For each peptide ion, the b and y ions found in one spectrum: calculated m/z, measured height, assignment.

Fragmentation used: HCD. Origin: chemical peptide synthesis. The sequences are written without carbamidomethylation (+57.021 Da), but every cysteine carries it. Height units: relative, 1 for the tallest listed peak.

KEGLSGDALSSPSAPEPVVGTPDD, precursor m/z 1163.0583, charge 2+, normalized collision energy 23
258.1448 [0.020] <b2> / 346.1245 [1.000] <y3> / 447.1722 [0.102] <y4> / 504.1936 [0.200] <y5> / 515.2824 [0.030] <b5> / 603.2620 [0.273] <y6> /
687.3308 [0.063] <b7> / 758.3679 [0.043] <b8> / 799.3832 [0.332] <y8> / 861.9308 [0.114] <b18^2> / 871.4520 [0.130] <b9> / 911.4651 [0.214] <b19^2> /
939.9758 [0.087] <b20^2> / 958.4840 [0.126] <b10> / 990.4996 [0.428] <b21^2> / 1025.4786 [0.346] <y10> / 1045.5160 [0.372] <b11> / 1096.5157 [0.125] <y11> /
1096.5396 [0.125] <b23^2> / 1229.6008 [0.046] <b13> / 1280.6005 [0.184] <y13> / 1300.6379 [0.256] <b14> / 1367.6326 [0.030] <y14> / 1454.6646 [0.028] <y15> /
1526.7333 [0.093] <b16>

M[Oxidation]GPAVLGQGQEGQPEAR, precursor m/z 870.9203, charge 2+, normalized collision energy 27
175.1190 [0.050] <y1> / 205.0641 [0.025] <b2> / 246.1561 [0.091] <y2> / 302.1169 [0.038] <b3> / 373.1540 [0.196] <b4> / 375.1987 [0.011] <y3> /
472.2514 [0.566] <y4> / 486.2307 [0.016] <y9^2> / 578.7707 [0.006] <y11^2> / 585.3065 [0.252] <b6> / 600.3100 [0.033] <y5> / 635.3127 [0.023] <y12^2> /
642.3279 [0.027] <b7> / 657.3315 [0.161] <y6> / 684.8469 [0.017] <y13^2> / 768.8919 [0.335] <y15^2> / 770.3865 [0.073] <b8> / 786.3741 [0.091] <y7> /
797.4026 [0.035] <y16^2> / 827.4080 [0.016] <b9> / 914.4326 [0.059] <y8> / 955.4666 [0.030] <b10> / 971.4541 [0.347] <y9> / 1084.5092 [0.043] <b11> /
1099.5127 [0.122] <y10> / 1141.5306 [0.022] <b12> / 1156.5342 [0.899] <y11> / 1269.6182 [1.000] <y12> / 1368.6866 [0.161] <y13> / 1439.7238 [0.027] <y14> /
1495.6846 [0.011] <b15> / 1536.7765 [0.023] <y15> / 1566.7217 [0.010] <b16> / 1593.7980 [0.005] <y16>

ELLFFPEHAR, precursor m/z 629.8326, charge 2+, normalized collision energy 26
175.1190 [0.024] <y1> / 243.1339 [0.462] <b2> / 246.1561 [0.026] <y2> / 305.1588 [0.064] <y5^2> / 356.2180 [0.277] <b3> / 378.6930 [0.119] <y6^2> /
383.2150 [0.047] <y3> / 452.2272 [0.107] <y7^2> / 503.2864 [0.106] <b4> / 508.7693 [0.270] <y8^2> / 512.2576 [0.026] <y4> / 565.3113 [0.041] <y9^2> /
609.3104 [1.000] <y5> / 650.3548 [0.043] <b5> / 756.3787 [0.591] <y6> / 903.4471 [0.490] <y7> / 1013.5091 [0.006] <b8> / 1016.5312 [0.178] <y8> /
1084.5463 [0.007] <b9> / 1129.6152 [0.002] <y9>

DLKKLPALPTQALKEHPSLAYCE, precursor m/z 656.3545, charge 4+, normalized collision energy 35
148.0604 [1.000] <y1> / 229.1183 [0.116] <b2> / 299.6998 [0.005] <b5^2> / 308.0911 [0.743] <y2> / 348.2262 [0.009] <b6^2> / 357.2133 [0.050] <b3> /
383.7447 [0.109] <b7^2> / 440.2867 [0.187] <b8^2> / 471.1544 [0.049] <y3> / 485.3082 [0.122] <b4> / 488.8131 [0.078] <b9^2> / 539.3370 [0.067] <b10^2> /
595.3525 [0.056] <b16^3> / 598.3923 [0.287] <b5> / 603.3663 [0.072] <b11^2> / 627.7034 [0.013] <b17^3> / 638.8848 [0.080] <b12^2> / 656.7141 [0.181] <b18^3> /
694.4088 [0.103] <b19^3> / 695.4268 [0.047] <b13^2> / 695.4450 [0.047] <b6> / 718.0878 [0.232] <b20^3> / 766.4822 [0.064] <b7> / 772.4423 [0.026] <b21^3> /
839.3604 [0.015] <y7> / 872.4222 [0.033] <y15^2> / 879.5662 [0.226] <b8> / 892.5251 [0.112] <b16^2> / 984.5675 [0.013] <b18^2> / 1076.6281 [0.040] <b20^2>

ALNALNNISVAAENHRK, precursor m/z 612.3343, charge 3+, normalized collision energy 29
147.1128 [0.063] <y1> / 185.1284 [0.272] <b2> / 299.1714 [0.264] <b3> / 303.2139 [0.021] <y2> / 342.1828 [0.045] <y5^2> / 370.2085 [0.145] <b4> /
413.2199 [0.042] <y7^2> / 440.2728 [0.022] <y3> / 483.2926 [0.017] <b5> / 506.2701 [0.096] <y9^2> / 554.3157 [0.072] <y4> / 562.8122 [0.066] <y10^2> /
597.3355 [0.015] <b6> / 619.8336 [0.151] <y11^2> / 676.8551 [0.670] <y12^2> / 683.3583 [0.042] <y5> / 733.3972 [0.676] <y13^2> / 754.3954 [0.088] <y6> /
768.9157 [0.493] <y14^2> / 825.4326 [0.167] <y7> / 825.9371 [1.000] <y15^2> / 882.4792 [0.023] <y16^2> / 924.5010 [0.069] <y8> / 1011.5330 [0.264] <y9> /
1124.6171 [0.057] <y10> / 1238.6600 [0.022] <y11> / 1352.7029 [0.033] <y12>

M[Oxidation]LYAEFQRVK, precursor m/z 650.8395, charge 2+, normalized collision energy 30
147.1128 [0.083] <y1> / 246.1812 [0.034] <y2> / 261.1267 [0.480] <b2> / 402.2823 [0.083] <y3> / 424.1901 [0.402] <b3> / 439.2481 [0.048] <y7^2> /
495.2272 [0.049] <b4> / 520.7798 [0.362] <y8^2> / 528.2526 [0.066] <b8^2> / 530.3409 [0.114] <y4> / 577.3218 [0.059] <y9^2> / 624.2698 [0.018] <b5> /
677.4093 [0.354] <y5> / 771.3382 [0.009] <b6> / 806.4519 [0.362] <y6> / 877.4890 [0.822] <y7> / 1040.5524 [1.000] <y8> / 1055.4979 [0.019] <b8> /
1153.6365 [0.091] <y9>

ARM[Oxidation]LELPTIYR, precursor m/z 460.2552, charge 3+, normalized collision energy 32
175.1190 [0.106] <y1> / 188.0941 [0.030] <b3^2> / 228.1455 [0.026] <b2> / 244.6361 [0.016] <b4^2> / 276.6606 [0.004] <y4^2> / 309.1574 [0.065] <b5^2> /
325.1870 [0.345] <y5^2> / 338.1823 [0.102] <y2> / 365.6995 [0.010] <b6^2> / 375.1809 [0.094] <b3> / 381.7291 [0.008] <y6^2> / 451.2664 [0.229] <y3> /
488.2650 [0.208] <b4> / 552.3140 [0.531] <y4> / 617.3076 [0.883] <b5> / 649.3668 [1.000] <y5> / 730.3916 [0.237] <b6> / 762.4509 [0.056] <y6> /
891.4935 [0.007] <y7> / 928.4921 [0.006] <b8>

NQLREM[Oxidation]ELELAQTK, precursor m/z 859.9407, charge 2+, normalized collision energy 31
147.1128 [0.524] <y1> / 248.1605 [1.000] <y2> / 376.2191 [0.246] <y3> / 447.2562 [0.456] <y4> / 560.3402 [0.436] <y5> / 580.2742 [0.808] <b9^2> /
636.8163 [0.504] <b10^2> / 672.3348 [0.151] <b11^2> / 917.4146 [0.145] <b7> / 1030.4987 [0.184] <b8> / 1159.5413 [0.883] <b9> / 1272.6252 [0.170] <b10> /
1343.6624 [0.557] <b11> / 1471.7209 [0.232] <b12>

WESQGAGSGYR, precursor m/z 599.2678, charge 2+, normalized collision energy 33
175.1190 [0.214] <y1> / 316.1292 [0.373] <b2> / 338.1823 [0.039] <y2> / 395.2037 [0.060] <y3> / 403.1612 [0.095] <b3> / 482.2358 [0.067] <y4> /
531.2198 [0.024] <b4> / 539.2573 [0.274] <y5> / 610.2944 [0.130] <y6> / 667.3158 [0.599] <y7> / 795.3744 [0.239] <y8> / 882.4064 [1.000] <y9> /
1011.4490 [0.250] <y10>

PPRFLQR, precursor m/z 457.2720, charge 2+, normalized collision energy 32
175.1190 [1.000] <y1> / 195.1128 [0.096] <b2> / 303.1775 [0.075] <y2> / 306.1868 [0.098] <b5^2> / 351.2139 [0.082] <b3> / 360.2192 [0.419] <y5^2> /
370.2161 [0.064] <b6^2> / 408.7456 [0.888] <y6^2> / 416.2616 [0.062] <y3> / 498.2823 [0.043] <b4> / 563.3300 [0.507] <y4> / 611.3664 [0.102] <b5> /
719.4311 [0.065] <y5> / 739.4250 [0.623] <b6> / 816.4839 [0.110] <y6>

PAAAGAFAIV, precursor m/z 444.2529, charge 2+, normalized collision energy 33
118.0863 [0.403] <y1> / 169.0972 [0.119] <b2> / 231.1703 [0.258] <y2> / 240.1343 [0.270] <b3> / 311.1714 [0.236] <b4> / 368.1928 [0.195] <b5> /
439.2299 [0.873] <b6> / 586.2984 [1.000] <b7> / 657.3355 [0.519] <b8>

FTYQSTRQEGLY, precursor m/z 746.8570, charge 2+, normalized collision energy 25
182.0812 [0.704] <y1> / 249.1234 [0.660] <b2> / 295.1652 [0.347] <y2> / 352.1867 [0.130] <y3> / 383.1981 [0.034] <y6^2> / 412.1867 [0.081] <b3> /
433.7220 [0.004] <y7^2> / 442.7167 [0.012] <b7^2> / 477.2380 [0.005] <y8^2> / 481.2293 [0.075] <y4> / 506.7460 [0.066] <b8^2> / 540.2453 [0.197] <b4> /
541.2673 [0.078] <y9^2> / 571.2673 [0.170] <b9^2> / 599.7780 [1.000] <b10^2> / 609.2878 [0.089] <y5> / 622.7990 [0.338] <y10^2> / 627.2773 [0.061] <b5> /
656.3200 [0.355] <b11^2> / 673.3228 [0.033] <y11^2> / 728.3250 [0.011] <b6> / 765.3890 [0.157] <y6> / 866.4366 [0.237] <y7> / 884.4261 [0.173] <b7> /
953.4687 [0.724] <y8> / 1012.4847 [0.122] <b8> / 1081.5272 [0.397] <y9> / 1141.5272 [0.292] <b9> / 1198.5487 [0.482] <b10> / 1244.5906 [0.393] <y10> /
1311.6328 [0.182] <b11> / 1345.6383 [0.060] <y11>

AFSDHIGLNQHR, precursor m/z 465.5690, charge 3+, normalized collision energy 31
156.5926 [0.008] <y2^2> / 175.1190 [0.172] <y1> / 219.1128 [0.114] <b2> / 220.6219 [0.005] <y3^2> / 277.6433 [0.022] <y4^2> / 306.1448 [0.008] <b3> /
312.1779 [0.098] <y2> / 334.1854 [0.005] <y5^2> / 362.6961 [0.042] <y6^2> / 419.2381 [0.046] <y7^2> / 440.2365 [0.090] <y3> / 487.7676 [0.314] <y8^2> /
545.2811 [0.080] <y9^2> / 554.2794 [0.205] <y4> / 558.2307 [0.030] <b5> / 588.7971 [0.468] <y10^2> / 662.3312 [0.200] <y11^2> / 667.3634 [0.085] <y5> /
671.3148 [0.011] <b6> / 724.3849 [1.000] <y6> / 728.3362 [0.037] <b7> / 837.4689 [0.336] <y7> / 841.4203 [0.013] <b8> / 955.4632 [0.006] <b9> /
974.5279 [0.022] <y8>

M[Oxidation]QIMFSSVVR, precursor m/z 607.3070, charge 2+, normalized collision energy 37
175.1190 [0.361] <y1> / 276.1013 [0.396] <b2> / 389.1853 [0.296] <b3> / 460.2878 [0.099] <y4> / 547.3198 [0.260] <y5> / 694.3882 [0.548] <y6> /
825.4287 [1.000] <y7> / 938.5128 [0.648] <y8> / 1066.5714 [0.094] <y9>